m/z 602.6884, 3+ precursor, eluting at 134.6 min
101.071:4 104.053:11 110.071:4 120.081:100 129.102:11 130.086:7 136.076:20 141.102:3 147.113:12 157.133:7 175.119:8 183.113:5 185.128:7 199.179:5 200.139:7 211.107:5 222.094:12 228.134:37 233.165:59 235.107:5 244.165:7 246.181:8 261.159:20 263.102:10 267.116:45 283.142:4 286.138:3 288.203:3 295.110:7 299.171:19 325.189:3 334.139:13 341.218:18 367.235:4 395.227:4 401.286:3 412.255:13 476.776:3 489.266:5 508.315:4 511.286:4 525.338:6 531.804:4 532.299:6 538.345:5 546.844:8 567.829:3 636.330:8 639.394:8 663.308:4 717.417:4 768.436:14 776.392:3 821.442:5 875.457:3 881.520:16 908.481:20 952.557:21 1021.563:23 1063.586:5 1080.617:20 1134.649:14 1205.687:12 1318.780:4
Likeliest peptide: FLLNLAIISK(cam)FNEVK
P(correct): 90%
PTMs: carbamidomethylation on K10 | Formula: C86H140N20O22 | Error: -1.0 ppm | Share of listed intensity explained: 57% | Bonds covered: 11 of 14 | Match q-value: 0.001 | Source protein: Long-chain-fatty-acid--CoA ligase 5 (Acsl5, Q8JZR0) | Location: 373-387 | Organism: Mus musculus
Matched peaks: 147.113 y1+ | 246.181 y2+ | 489.266 y4+ | 636.330 y5+ | 821.442 y6+ | 908.481 y7+ | 1021.563 y8+ | 511.286 y8++ | 1134.649 y9+ | 567.829 y9++ | 1205.687 y10+ | 1318.780 y11+ | 261.159 b2+ | 129.102 y1-H2O+ | 130.086 y1-NH3+ | 233.165 a2+ | 157.133 int(LA-CO) | 185.128 int(LA) | 200.139 int(LN-CO) | 228.134 int(LN) | 299.171 int(NLA) | 341.218 int(LLN) | 412.255 int(LNLA) | 120.081 imm(F)

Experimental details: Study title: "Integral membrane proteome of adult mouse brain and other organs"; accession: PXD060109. Material from Mus musculus was analysed. Membrane preparations extracted with 100 mM Na2CO3 pH 11, pellets solubilized in ComplexioLyte91, short SDS-PAGE, in-gel tryptic digestion; nanoLC C18 reversed-phase, LTQ Orbitrap XL (also Q Exactive HF-X), label-free quantification. Conditions of this sample: genotype: wild type; material: intestine; extract: integral membrane fraction (carbonate-extracted); time: adult. Protein digestion was performed with trypsin.